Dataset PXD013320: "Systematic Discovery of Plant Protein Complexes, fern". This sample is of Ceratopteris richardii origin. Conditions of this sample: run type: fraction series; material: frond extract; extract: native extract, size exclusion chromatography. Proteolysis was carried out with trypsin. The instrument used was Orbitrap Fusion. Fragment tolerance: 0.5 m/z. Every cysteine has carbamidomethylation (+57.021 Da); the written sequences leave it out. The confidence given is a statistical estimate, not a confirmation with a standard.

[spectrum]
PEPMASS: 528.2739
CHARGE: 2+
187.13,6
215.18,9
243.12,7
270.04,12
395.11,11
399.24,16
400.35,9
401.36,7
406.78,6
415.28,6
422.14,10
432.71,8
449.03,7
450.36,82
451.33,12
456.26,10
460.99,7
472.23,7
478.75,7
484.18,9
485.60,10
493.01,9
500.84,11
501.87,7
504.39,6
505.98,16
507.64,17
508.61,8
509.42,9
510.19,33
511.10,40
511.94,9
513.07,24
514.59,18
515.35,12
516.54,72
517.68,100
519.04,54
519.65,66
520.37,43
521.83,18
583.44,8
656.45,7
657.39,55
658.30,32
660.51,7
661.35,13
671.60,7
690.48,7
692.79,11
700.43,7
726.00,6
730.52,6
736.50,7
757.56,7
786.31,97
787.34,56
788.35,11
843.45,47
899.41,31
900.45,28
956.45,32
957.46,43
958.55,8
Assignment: VGIEFDTFK
Estimated confidence: 0.99
Modified residues: none; Chemical formula: C50H74N10O15; Monoisotopic mass: 1054.5335 Da; Precursor error: -0.3 ppm; Explained intensity: 37%; Bond coverage: 6 of 8; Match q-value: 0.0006; Neutral mass: 1054.533 Da; Stretches of unproven order: T7-K9
Interpreted peaks:
786.31: y6
450.36: y7^2
787.34: y6 iso1
657.39: y5
519.04: prec-H2O^2
510.19: y4
956.45: y8
899.41: y7
399.24: b4
661.35: b6
270.04: b3
395.11: y3
478.75: y8^2